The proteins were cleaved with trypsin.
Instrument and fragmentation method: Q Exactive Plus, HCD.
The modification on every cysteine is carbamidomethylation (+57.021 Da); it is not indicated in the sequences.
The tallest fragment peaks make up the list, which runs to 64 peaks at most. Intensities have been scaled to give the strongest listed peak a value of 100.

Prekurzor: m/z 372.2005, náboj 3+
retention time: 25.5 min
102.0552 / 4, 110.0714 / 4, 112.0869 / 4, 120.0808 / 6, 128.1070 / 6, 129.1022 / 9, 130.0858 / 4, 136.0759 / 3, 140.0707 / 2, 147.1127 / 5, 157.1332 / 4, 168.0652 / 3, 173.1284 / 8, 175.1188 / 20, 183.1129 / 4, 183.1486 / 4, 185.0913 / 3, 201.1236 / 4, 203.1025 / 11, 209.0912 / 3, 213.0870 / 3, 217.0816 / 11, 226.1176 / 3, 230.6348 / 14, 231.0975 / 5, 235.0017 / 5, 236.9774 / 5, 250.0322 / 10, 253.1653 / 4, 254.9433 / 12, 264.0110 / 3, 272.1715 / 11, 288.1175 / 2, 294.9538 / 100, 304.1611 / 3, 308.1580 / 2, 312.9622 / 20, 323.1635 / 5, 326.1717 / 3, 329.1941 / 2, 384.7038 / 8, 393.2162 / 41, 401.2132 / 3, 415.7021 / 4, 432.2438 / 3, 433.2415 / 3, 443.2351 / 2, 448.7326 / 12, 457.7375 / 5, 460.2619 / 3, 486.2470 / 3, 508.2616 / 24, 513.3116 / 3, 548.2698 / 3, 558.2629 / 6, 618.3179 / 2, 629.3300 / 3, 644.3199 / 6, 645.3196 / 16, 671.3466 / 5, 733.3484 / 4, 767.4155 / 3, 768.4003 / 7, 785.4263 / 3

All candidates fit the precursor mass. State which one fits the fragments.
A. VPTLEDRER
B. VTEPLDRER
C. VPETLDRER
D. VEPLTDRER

B; VTEPLDRER.

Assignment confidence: firm, 99%
Assigned peaks: imm. E (102.0552); imm. R-NH3 (112.0869); a2 (173.1284); y1 (175.1188); b2-H2O (183.1129); b2 (201.1236); y3²⁺ (230.6348); y2 (304.1611); internal PLD (326.1717); y6-NH3²⁺ (384.7038); y6²⁺ (393.2162); y3-NH3 (443.2351); y7-H2O²⁺ (448.7326); y7²⁺ (457.7375); y3 (460.2619); y8²⁺ (508.2616); y4-NH3 (558.2629); y5-NH3 (671.3466); y6-H2O (767.4155); y6-NH3 (768.4003); y6 (785.4263)